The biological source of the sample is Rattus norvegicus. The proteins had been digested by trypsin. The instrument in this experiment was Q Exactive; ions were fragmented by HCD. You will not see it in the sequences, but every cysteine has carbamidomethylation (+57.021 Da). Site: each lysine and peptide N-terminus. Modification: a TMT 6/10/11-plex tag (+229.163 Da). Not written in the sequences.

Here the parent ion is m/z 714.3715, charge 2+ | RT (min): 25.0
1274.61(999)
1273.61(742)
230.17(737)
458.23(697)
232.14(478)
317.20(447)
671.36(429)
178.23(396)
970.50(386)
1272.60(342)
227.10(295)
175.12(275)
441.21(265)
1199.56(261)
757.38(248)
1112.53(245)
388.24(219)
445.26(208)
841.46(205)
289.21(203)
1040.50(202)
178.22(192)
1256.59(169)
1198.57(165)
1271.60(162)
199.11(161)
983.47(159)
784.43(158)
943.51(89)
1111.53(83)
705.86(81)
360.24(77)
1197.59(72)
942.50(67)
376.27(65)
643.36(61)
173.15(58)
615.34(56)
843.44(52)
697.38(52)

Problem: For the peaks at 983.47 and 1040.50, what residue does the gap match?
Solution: Observed difference: 57.03. Matching residue: glycine (G). Residue mass: 57.02.

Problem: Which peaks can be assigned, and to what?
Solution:
175.12	y1 +R
232.14	y2 +G
458.23	y4 +PE
757.38	y7 +LGE
983.47	y9 +PE
1040.50	y10 +G
1111.53	y11 +A
317.20	b1 +S
388.24	b2 +A
445.26	b3 +G
671.36	b5 +PE
784.43	b6 +L
841.46	b7 +G
970.50	b8 +E
441.21	y4-NH3
289.21	a1
360.24	a2
643.36	a5
942.50	a8
705.86	precursor-NH3^2+
199.11	PE-CO internal
227.10	PE internal
230.17	whole tag

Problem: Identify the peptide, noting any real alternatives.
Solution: SAGPELGEPEGR, very strong, 99%

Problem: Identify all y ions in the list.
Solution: y1, y2, y4, y7, y9, y10 and y11.

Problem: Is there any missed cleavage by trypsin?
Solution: None were missed.

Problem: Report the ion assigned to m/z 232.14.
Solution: m/z: 232.14 | Ion: y2 | Description: the last 2 residues (GR), charge 1+